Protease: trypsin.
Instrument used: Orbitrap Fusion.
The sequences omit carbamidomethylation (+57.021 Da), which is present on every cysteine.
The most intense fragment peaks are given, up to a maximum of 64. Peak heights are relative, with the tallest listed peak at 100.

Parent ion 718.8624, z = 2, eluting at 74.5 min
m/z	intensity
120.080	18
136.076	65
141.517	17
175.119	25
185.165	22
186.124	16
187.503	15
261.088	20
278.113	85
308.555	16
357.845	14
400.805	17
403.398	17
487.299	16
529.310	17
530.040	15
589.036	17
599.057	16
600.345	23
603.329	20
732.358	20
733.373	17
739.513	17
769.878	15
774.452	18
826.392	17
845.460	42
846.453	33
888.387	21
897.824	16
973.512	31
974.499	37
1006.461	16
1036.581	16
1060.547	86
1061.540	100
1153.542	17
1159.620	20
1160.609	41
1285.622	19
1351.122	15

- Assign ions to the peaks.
  y1 +R (175.119); y4 +EWL (603.329); y5 +E (732.358); y6 +L (845.460); y7 +Q (973.512); y8 +S (1060.547); y9 +V (1159.620); b2 +YN (278.113); b2-NH3 (261.088); imm(Y) (136.076)

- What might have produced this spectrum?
  - YNVSQLEEWLR | secure, 99%

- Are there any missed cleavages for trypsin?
  Zero.